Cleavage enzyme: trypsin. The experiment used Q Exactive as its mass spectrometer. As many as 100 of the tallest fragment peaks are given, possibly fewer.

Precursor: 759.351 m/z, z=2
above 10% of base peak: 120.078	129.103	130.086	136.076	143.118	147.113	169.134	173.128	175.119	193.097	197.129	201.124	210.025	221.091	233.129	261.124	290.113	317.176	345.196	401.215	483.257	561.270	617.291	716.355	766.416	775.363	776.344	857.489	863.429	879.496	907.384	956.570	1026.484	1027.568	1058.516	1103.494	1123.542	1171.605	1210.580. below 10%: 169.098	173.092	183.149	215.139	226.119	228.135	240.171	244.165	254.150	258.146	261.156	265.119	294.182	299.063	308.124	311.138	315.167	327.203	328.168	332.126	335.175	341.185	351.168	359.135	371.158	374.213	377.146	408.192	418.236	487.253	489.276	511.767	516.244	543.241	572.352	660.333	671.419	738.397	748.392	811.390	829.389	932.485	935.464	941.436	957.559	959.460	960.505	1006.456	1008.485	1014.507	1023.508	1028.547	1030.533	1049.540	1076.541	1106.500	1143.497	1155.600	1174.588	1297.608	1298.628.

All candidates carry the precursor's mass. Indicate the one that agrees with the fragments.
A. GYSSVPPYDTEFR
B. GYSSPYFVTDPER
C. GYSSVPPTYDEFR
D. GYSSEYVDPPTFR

Candidate B, GYSSPYFVTDPER.

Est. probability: 0.99
Peak labels: 401.22 y3; 1123.54 y9; 136.08 imm. Y; 863.43 y7; 175.12 y1; 193.10 a2; 716.36 y6; 221.09 b2; 617.29 y5; 120.08 imm. F; 290.11 b3-H2O; 1026.48 y8; 1210.58 y10; 1297.61 y11; 308.12 b3; 408.19 int(PYF); 516.24 y4; 1008.49 y8-H2O; 377.15 b4-H2O